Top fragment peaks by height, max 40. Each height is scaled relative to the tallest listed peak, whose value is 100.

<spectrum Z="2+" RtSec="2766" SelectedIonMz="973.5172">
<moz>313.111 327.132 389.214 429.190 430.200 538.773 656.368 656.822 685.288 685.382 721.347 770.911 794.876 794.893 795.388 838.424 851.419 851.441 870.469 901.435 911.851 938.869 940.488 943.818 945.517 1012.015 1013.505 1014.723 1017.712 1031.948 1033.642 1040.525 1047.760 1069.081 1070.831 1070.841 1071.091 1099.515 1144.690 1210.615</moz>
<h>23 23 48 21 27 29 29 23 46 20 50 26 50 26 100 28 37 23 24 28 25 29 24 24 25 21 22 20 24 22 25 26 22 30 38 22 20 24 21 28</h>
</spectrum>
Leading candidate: [Acetyl]-SAEVKVTGQNQEQFLLL
Conf.: 90%
Mods: acetylation on the N-terminus | Formula: C86H140N22O29 | Mass error: +2.2 ppm | Cleavages seen: 5 of 16 | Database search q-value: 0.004 | Source protein: COP9 signalosome complex subunit 7a (Cops7a, Q9CZ04) | Residues: 2-18 | Organism: Mus musculus
Interpreted peaks:
| m/z | ion |
|---|---|
| 429.190 | b4 |
| 656.368 | b6 |
| 721.347 | b13²⁺ |
| 794.876 | b14²⁺ |
| 851.419 | b15²⁺ |

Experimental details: The sample originates from Mus musculus. Recorded for this sample: material: pancreas; extract: endogenous peptide extract. Protease digestion: not performed. The experiment used timsTOF HT as its mass spectrometer.